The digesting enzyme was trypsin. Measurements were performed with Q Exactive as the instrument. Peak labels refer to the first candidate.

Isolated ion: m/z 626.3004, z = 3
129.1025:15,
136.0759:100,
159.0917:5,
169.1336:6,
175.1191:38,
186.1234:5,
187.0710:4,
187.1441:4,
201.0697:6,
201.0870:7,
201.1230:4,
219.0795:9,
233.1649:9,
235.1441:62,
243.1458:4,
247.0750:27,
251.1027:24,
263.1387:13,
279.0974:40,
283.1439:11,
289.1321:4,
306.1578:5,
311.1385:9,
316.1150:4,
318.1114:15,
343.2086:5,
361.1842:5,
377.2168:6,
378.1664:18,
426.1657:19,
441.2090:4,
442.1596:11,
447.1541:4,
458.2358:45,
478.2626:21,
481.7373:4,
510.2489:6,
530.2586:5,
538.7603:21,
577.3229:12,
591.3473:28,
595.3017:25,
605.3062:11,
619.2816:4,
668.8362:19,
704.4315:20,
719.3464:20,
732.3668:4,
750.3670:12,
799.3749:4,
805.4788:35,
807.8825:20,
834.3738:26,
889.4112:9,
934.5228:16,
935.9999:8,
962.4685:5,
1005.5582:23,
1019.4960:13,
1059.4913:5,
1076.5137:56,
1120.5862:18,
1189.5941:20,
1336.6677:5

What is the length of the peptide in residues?
It has 16 residues.

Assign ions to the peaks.
175.1191 y1 +R | 361.1842 y3 +AD | 458.2358 y4 +P | 605.3062 y5 +F | 719.3464 y6 +N | 834.3738 y7 +D | 962.4685 y8 +K | 481.7373 y8 2+ | 1019.4960 y9 +G | 510.2489 y9 2+ | 1076.5137 y10 +G | 538.7603 y10 2+ | 1189.5941 y11 +L | 595.3017 y11 2+ | 1336.6677 y12 +F | 668.8362 y12 2+ | 750.3670 y13 2+ +Y | 807.8825 y14 2+ +D | 889.4112 y15 2+ +Y | 263.1387 b2 +VY | 378.1664 b3 +D | 441.2090 y4-NH3 | 1059.4913 y10-NH3 | 799.3749 y14-NH3 2+ | 235.1441 a2 | 186.1234 int GK | 187.0710 int AD | 243.1458 int GGK | 251.1027 int YD-CO | 279.0974 int YD | 283.1439 int YF-CO | 311.1385 int YF | 426.1657 int DYF | 442.1596 int YDY | 136.0759 imm(Y)

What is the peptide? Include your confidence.
VYDYFLGGKDNFPADR, 0.99

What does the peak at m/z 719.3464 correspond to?
The peak at m/z 719.3464 comes from y6, that is, the last 6 residues (NFPADR), charge 1+.